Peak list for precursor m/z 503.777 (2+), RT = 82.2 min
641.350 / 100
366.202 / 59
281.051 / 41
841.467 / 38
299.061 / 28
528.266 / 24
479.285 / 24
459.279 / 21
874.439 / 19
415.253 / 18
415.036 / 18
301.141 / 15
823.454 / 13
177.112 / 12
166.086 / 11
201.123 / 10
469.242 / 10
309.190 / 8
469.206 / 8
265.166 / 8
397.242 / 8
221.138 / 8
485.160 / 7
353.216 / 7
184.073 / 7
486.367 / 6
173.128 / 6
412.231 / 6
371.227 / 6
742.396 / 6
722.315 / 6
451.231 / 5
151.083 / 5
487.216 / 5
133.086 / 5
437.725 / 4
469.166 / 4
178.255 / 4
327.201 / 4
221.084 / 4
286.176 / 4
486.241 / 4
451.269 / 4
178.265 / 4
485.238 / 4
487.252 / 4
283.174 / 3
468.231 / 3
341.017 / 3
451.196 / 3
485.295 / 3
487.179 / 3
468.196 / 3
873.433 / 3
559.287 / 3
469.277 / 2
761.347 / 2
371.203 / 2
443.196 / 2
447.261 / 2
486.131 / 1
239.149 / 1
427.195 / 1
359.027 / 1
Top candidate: LADEVITVF
Match confidence: firm
Not ruled out: n/a
Modifications: none | Molecular formula: C47H75N9O15 | Bond coverage: 4 of 8 | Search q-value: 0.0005 | Protein: Endophilin-B1 (SH3GLB1, Q9Y371) | Neutral mass: 1005.539 Da | Residues whose order the peaks leave open: L1-V5
Fragment annotation:
b6: 641.350
y3: 366.202
b8: 841.467
b5: 528.266
y4: 479.285
b8-H2O: 823.454
y1: 166.086
internal-TV: 201.123
internal-TV-CO: 173.128
b7: 742.396

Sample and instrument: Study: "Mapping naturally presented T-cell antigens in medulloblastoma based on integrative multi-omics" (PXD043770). Taxonomy: Homo sapiens. Conditions of this sample: material: brain tumor tissue; clinical group: medulloblastoma; extract: HLA class I immunoprecipitation (W6/32). Sample preparation did not include digestion with a protease. Acquisition details: instrument Orbitrap Fusion Lumos, fragmentation CID.